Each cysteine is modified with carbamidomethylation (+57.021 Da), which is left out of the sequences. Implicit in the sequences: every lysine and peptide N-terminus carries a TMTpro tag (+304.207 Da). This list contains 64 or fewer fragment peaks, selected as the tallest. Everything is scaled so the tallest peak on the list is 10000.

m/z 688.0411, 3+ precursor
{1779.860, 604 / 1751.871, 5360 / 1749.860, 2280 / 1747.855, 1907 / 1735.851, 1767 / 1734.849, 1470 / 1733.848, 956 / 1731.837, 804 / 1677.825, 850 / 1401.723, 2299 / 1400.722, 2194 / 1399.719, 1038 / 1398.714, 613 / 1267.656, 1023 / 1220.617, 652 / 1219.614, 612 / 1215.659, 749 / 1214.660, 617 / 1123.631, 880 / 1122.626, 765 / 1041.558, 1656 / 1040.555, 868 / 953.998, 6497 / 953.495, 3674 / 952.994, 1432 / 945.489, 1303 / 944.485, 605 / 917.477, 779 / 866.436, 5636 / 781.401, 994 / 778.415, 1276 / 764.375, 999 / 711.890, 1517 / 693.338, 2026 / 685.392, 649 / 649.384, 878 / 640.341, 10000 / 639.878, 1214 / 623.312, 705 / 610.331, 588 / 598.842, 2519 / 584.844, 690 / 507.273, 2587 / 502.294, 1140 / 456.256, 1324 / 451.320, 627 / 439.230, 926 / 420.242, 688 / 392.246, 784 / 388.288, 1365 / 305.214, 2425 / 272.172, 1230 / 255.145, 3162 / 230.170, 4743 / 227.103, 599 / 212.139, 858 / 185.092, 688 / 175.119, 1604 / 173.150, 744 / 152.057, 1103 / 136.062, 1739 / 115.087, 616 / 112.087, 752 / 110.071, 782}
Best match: SDGEAKPEPSPSPR (99%)
Modified residues: only the fixed ones; Elemental formula: C76[13C]14H146N20[15N]4O30; Calculated mass: 2061.0988 Da; Matched intensity: 37%; Source protein: DNA (cytosine-5)-methyltransferase 1 (DNMT1, P26358); Taxon: Homo sapiens; Order not fixed by the main ion series: G3-E4, P7-E8, P9-S10, P11-S12
Assigned peaks: {"640.341": "y6", "866.436": "y8", "255.145": "y2-17", "507.273": "b2", "598.842": "b6^2+", "305.214": "whole tag", "693.338": "b4", "175.119": "y1", "711.890": "b8^2+", "456.256": "y4", "272.172": "y2", "764.375": "b5", "439.230": "y4-17", "392.246": "b1", "112.087": "immonium R-17", "623.312": "y6-17", "685.392": "y10^2+"}

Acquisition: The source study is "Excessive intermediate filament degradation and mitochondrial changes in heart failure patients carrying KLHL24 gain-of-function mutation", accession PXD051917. The sample was sourced from Homo sapiens. enzyme=trypsin. The peptide ions were fragmented by HCD; the mass spectrometer was Orbitrap Exploris 480.